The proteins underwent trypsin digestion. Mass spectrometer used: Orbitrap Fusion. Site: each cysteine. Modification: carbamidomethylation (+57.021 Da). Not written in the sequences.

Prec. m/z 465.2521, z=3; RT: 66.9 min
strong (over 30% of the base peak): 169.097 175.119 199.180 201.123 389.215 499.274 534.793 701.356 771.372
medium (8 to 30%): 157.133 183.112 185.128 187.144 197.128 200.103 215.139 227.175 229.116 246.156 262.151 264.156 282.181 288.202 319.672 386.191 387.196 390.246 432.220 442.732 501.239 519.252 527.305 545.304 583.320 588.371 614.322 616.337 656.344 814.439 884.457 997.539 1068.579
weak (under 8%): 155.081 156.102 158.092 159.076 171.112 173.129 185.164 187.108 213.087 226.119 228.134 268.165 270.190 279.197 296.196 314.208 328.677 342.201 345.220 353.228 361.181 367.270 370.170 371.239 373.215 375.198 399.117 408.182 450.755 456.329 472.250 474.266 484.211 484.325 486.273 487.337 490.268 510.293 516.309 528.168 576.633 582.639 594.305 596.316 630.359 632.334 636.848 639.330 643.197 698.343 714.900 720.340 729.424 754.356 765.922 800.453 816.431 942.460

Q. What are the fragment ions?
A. 175.119 [y1 +R], 262.151 [y2 +S], 390.246 [y3 +K], 527.305 [y4 +H], 264.156 [y4^2+], 656.344 [y5 +E], 328.677 [y5^2+], 771.372 [y6 +D], 386.191 [y6^2+], 884.457 [y7 +I], 442.732 [y7^2+], 997.539 [y8 +L], 499.274 [y8^2+], 1068.579 [y9 +A], 534.793 [y9^2+], 583.320 [y10^2+ +P], 389.215 [y10^3+], 229.116 [b2 +DL], 510.293 [b5 +PAL], 158.092 [y1-NH3], 373.215 [y3-NH3], 319.672 [y5-H2O^2+], 490.268 [y8-H2O^2+], 201.123 [a2], 157.133 [int. AL-CO], 169.097 [int. PA], 185.128 [int. AL], 199.180 [int. LI-CO], 227.175 [int. LI], 282.181 [int. LPA], 342.201 [int. LID], 639.330 [int. PALIDE]

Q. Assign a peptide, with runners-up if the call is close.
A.
- DLPALIDEHKSR, 0.99
Likely interfering peptide: GAALAALADR, 2+, precursor 464.76. Ions: 200.103 [b3], 361.181 [y3], 474.266 [y4], 545.304 [y5], 616.337 [y6], 729.424 [y7]